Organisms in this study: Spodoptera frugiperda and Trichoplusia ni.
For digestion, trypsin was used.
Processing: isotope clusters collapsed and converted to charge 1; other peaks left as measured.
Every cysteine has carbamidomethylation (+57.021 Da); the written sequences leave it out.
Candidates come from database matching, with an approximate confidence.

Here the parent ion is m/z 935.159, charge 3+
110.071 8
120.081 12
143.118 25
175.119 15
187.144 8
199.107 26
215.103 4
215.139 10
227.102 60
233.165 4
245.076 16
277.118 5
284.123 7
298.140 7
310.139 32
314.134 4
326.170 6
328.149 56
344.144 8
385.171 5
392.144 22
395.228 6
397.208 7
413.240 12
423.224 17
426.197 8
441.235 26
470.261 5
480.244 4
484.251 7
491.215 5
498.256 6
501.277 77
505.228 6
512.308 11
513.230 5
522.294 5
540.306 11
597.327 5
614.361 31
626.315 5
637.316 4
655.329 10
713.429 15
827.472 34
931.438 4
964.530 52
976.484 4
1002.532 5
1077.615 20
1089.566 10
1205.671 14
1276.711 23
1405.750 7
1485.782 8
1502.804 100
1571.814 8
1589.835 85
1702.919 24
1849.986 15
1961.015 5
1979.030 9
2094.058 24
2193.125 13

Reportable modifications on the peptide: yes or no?
No, none to report.

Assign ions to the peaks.
1502.804 y13, 1589.835 y14, 501.277 y4, 227.102 internal PE, 328.149 internal PET, 964.530 y8, 827.472 y7, 310.139 internal PET-H2O, 614.361 y5, 199.107 internal PT, 441.235 internal IPET, 143.118 a2, 2094.058 y18, 1702.919 y15, 1276.711 y11, 392.144 internal DEF, 1077.615 y9, 245.076 internal DE, 713.429 y6, 1849.986 y16, 175.119 y1, 1205.671 y10, 2193.125 y19, 120.081 immonium F, 655.329 internal PETLVD, 215.139 internal TL, 1979.030 y17, 426.197 internal PEAQ, 110.071 immonium H, 344.144 internal VDE, 1571.814 y14-H2O, 187.144 internal TL-CO, 1485.782 y13-NH3, 397.208 b4, 484.251 y4-NH3, 298.140 internal PEA, 1405.750 y12, 505.228 internal DEFI, 498.256 b5, 491.215 internal VDEF, 1961.015 y17-H2O, 470.261 a5, 385.171 internal SPEA, 277.118 internal EF, 215.103 internal VD, 480.244 b5-H2O, 314.134 internal SPE

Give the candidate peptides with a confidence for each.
{"GIPETLVDEFISPEAQLHNVLPTQR": "high, 99%"}